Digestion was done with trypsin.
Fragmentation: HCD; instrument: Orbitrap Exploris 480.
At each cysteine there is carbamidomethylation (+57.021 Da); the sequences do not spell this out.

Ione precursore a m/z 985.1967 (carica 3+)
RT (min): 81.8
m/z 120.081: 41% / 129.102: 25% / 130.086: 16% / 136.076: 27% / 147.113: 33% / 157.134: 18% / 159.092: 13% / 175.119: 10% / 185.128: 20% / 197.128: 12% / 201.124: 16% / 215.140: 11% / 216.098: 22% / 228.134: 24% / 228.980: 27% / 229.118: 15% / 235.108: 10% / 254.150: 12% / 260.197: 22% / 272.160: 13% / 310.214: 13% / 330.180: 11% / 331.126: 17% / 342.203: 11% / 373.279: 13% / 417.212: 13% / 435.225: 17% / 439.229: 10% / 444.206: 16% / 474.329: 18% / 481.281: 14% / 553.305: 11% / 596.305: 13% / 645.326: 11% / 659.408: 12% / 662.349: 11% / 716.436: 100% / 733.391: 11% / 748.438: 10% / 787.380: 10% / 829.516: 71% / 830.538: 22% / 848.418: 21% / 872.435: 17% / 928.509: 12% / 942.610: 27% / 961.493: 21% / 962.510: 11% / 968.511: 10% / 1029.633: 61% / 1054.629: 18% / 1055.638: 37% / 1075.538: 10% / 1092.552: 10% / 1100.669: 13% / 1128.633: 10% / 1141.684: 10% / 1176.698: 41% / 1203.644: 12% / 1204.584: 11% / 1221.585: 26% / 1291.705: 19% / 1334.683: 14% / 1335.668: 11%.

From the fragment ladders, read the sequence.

The precursor has m/z 985.1967 and charge 3+, which gives a neutral mass of 2952.568 Da.

Reading from the C-terminal end, the y series starts at water plus a proton (19.018):
y1 147.113: +128.095 = K
y2 260.197: +113.084 = L/I
y3 373.279: +113.082 = L/I
y4 474.329: +101.050 = T
y6 659.408: +185.079 = possibly A + N, or G + Q (order not shown)
y7 716.436: +57.028 = G
y8 829.516: +113.080 = L/I
y9 942.610: +113.094 = L/I
y10 1029.633: +87.023 = S
y11 1176.698: +147.065 = F
What remains between the final y ion and the whole peptide (MH+)? 1776.88 = residues left unassigned

b series, read from the N-terminus, beginning at a proton (1.007):
b2 185.128: +184.121 = possibly A + L/I (order not shown)
b3 272.160: +87.032 = S
b4 435.225: +163.065 = Y
b6 662.349: +227.124 = possibly A + R, or L/I + N, or Q + V (order not shown)
b7 733.391: +71.042 = A
b8 848.418: +115.027 = D
b9 961.493: +113.075 = L/I
b10 1092.552: +131.059 = M
b11 1221.585: +129.033 = E
b12 1334.683: +113.098 = L/I

The complement of y 1176.698 lies 443.20 from b 1334.683: residues left unassigned

Putting the steps together: [184.121]SY[227.124]ADLMEL[443.20]FSLLG[185.079]TLLK. This is not a full sequence. Leu and Ile weigh the same, so both are written L.

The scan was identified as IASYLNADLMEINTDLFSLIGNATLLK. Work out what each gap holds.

The gap of 184.121 is IA, calculated 184.121.
The gap of 227.124 is LN, calculated 227.127.
The gap of 443.20 is NTDL, calculated 443.202.
The gap of 185.079 is NA, calculated 185.080.
Peptide mass: 2952.552 Da (calculated).

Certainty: 0.90
Peak labels: y1 = 147.113 | y2 = 260.197 | y3 = 373.279 | y4 = 474.329 | y6 = 659.408 | y7 = 716.436 | y8 = 829.516 | y9 = 942.610 | y10 = 1029.633 | y11 = 1176.698 | y22²⁺ = 1203.644 | b2 = 185.128 | b3 = 272.160 | b4 = 435.225 | b6 = 662.349 | b7 = 733.391 | b8 = 848.418 | b9 = 961.493 | b10 = 1092.552 | b11 = 1221.585 | b12 = 1334.683 | y1-H2O = 129.102 | y1-NH3 = 130.086 | b3-H2O = 254.150 | b4-H2O = 417.212 | b6-NH3 = 645.326 | a2 = 157.134 | TL-H2O internal = 197.128 | SL internal = 201.124 | TL internal = 215.140 | NT internal = 216.098 | LN internal = 228.134 | DL internal = 229.118 | FS internal = 235.108 | NTD internal = 331.126 | Imm-F = 120.081 | Imm-Y = 136.076